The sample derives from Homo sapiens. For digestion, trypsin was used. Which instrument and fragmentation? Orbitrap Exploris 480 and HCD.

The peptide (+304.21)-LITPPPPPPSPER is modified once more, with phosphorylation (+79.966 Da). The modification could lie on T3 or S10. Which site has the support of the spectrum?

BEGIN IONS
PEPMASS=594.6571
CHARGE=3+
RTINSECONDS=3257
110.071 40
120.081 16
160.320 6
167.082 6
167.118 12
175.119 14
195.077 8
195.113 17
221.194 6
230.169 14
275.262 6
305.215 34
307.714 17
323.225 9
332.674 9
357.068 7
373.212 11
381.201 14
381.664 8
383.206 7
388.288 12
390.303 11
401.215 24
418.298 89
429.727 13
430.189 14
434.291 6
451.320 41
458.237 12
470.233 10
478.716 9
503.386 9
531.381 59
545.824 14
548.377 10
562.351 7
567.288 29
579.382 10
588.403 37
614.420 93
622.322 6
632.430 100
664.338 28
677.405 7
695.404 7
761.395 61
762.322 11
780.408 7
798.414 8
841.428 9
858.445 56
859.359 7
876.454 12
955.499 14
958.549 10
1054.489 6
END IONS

Modified at S10: (+304.21)-LITPPPPPPS(+79.97)PER. y7^2+ at 430.189, b3 at 632.430 and y6 at 762.322 can be matched with the modification on S10, but not with it on T3.

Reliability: firm
Fragment matches: 175.119 (y1 +R), 401.215 (y3 +PE), 762.322 (y6 +PPS(+79.97)), 381.664 (y6^2+), 430.189 (y7^2+ +P), 478.716 (y8^2+ +P), 418.298 (b1 +(+304.21)-L), 531.381 (b2 +I), 632.430 (b3 +T), 383.206 (y3-H2O), 470.233 (y4-H3PO4), 567.288 (y5-H3PO4), 664.338 (y6-H3PO4), 332.674 (y6-H3PO4^2+), 761.395 (y7-H3PO4), 381.201 (y7-H3PO4^2+), 858.445 (y8-H3PO4), 429.727 (y8-H3PO4^2+), 955.499 (y9-H3PO4), 614.420 (b3-H2O), 390.303 (a1), 503.386 (a2), 167.118 (internal PP-CO), 195.113 (internal PP), 305.215 (whole tag)